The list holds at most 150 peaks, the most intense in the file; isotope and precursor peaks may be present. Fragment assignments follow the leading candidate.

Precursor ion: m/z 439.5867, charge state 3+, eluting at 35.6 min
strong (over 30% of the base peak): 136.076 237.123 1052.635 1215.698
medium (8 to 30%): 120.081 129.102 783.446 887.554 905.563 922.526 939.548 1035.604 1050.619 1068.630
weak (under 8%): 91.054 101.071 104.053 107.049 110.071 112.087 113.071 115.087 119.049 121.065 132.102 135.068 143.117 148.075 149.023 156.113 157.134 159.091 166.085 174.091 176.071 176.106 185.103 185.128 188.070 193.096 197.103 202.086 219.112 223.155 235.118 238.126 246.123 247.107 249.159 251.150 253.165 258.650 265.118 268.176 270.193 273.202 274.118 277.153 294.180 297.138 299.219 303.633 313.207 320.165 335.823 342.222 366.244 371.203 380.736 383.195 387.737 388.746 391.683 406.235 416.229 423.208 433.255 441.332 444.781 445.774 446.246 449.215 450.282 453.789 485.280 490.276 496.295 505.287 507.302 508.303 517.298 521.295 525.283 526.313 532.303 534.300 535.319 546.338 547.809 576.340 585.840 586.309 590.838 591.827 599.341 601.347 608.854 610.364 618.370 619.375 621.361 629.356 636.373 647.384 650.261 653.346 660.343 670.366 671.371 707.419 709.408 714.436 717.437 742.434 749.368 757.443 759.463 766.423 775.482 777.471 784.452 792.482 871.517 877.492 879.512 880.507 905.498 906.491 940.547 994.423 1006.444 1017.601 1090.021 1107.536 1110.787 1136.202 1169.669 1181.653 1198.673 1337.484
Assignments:
166.085  y1
294.180  y2
450.282  y3
507.302  y4
670.366  y5
783.446  y6
939.548  y7
1052.635  y8
1215.698  y9
265.118  b2
534.300  b4
647.384  b5
576.340  b9²⁺
148.075  y1-H2O
277.153  y2-NH3
433.255  y3-NH3
490.276  y4-NH3
653.346  y5-NH3
766.423  y6-NH3
922.526  y7-NH3
1035.604  y8-NH3
1198.673  y9-NH3
247.107  b2-H2O
258.650  b4-H2O²⁺
237.123  a2
270.193  internal IR
342.222  internal GRK
505.287  internal YGRK
546.338  internal YIRL
112.087  R-NH3 immonium
120.081  F immonium
136.076  Y immonium
238.126  a2 iso1
508.303  y4 iso1
671.371  y5 iso1
784.452  y6 iso1
940.547  y7 iso1
Candidate sequences:
* TYIRLYGRKF (0.99)
Mods: none; Calculated mass: 1315.7401 Da; Mass error: -1.4 ppm; Bonds covered: 9 of 9; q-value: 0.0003; From protein: Proteasome activator complex subunit 4 (PSME4, Q14997); Protein positions: 81-90; Organism: Homo sapiens; Precursor neutral mass: 1315.738 Da; Stretches of unproven order: none

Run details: The sample originates from Homo sapiens. A protease was not used on the sample before the peptides were measured. Spectra from Q Exactive.